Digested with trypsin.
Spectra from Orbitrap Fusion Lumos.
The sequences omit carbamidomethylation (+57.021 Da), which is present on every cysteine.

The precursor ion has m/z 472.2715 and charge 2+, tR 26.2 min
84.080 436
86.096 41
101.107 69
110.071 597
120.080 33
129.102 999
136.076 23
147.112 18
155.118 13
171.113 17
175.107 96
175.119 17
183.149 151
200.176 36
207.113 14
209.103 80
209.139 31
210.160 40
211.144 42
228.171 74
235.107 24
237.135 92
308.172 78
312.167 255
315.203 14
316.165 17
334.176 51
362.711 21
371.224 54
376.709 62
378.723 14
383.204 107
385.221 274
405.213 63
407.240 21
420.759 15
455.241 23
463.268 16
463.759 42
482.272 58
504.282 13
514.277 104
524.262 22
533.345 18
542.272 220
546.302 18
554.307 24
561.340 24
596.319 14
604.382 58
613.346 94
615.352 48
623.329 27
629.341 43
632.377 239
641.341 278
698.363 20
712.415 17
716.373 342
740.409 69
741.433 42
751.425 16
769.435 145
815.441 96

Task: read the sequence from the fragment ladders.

In neutral form, the 2+ precursor at m/z 472.2715 has a mass of 942.528 Da.

From the C-terminus, the y series, with water plus one proton (19.018) as its origin:
y 175.107: +156.089 = a gap that may be R, or G + V (this step gives no order)
y 312.167: +137.060 = H
y 383.204: +71.037 = A
y 482.272: +99.068 = V
y 629.341: +147.069 = F
y 716.373: +87.032 = S
y 815.441: +99.068 = V
The last y ion falls 128.09 short of MH+, which corresponds to K

b fragments, read from the N-terminus, starting with one proton (1.007):
b2 228.171: +227.164 = a gap that may be K + V (this step gives no order)
b3 315.203: +87.032 = S
b5 561.340: +246.137 = a gap that may be F + V (this step gives no order)
b6 632.377: +71.037 = A
b7 769.435: +137.058 = H
Interval from the last b ion to the full peptide (MH+ less H2O): 156.09 = a gap that may be R, or G + V (this step gives no order)

That gives KVSFVAH{156.089}; these steps do not settle the rest.

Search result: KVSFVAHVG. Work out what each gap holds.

The gap of 156.089 is VG, calculated 156.090.
Whole peptide: calculated 942.529 Da, measured 942.528.

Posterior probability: 0.99
Explained peaks: 175.107 y2 +VG, 312.167 y3 +H, 383.204 y4 +A, 482.272 y5 +V, 629.341 y6 +F, 716.373 y7 +S, 815.441 y8 +V, 228.171 b2 +KV, 315.203 b3 +S, 561.340 b5 +FV, 632.377 b6 +A, 769.435 b7 +H, 385.221 b7^2, 698.363 y7-H2O, 210.160 b2-H2O, 211.144 b2-NH3, 615.352 b6-NH3, 751.425 b7-H2O, 376.709 b7-NH3^2, 101.107 a1, 200.176 a2, 533.345 a5, 604.382 a6, 463.268 precursor-H2O^2, 463.759 precursor-NH3^2, 171.113 internal VA, 207.113 internal SF-CO, 209.103 internal AH, 209.139 internal HV-CO, 235.107 internal SF, 237.135 internal HV, 308.172 internal VAH, 316.165 internal VSF-H2O, 334.176 internal VSF, 405.213 internal SFVA, 407.240 internal VAHV, 455.241 internal FVAH, 84.080 immonium K-NH3, 110.071 immonium H, 120.080 immonium F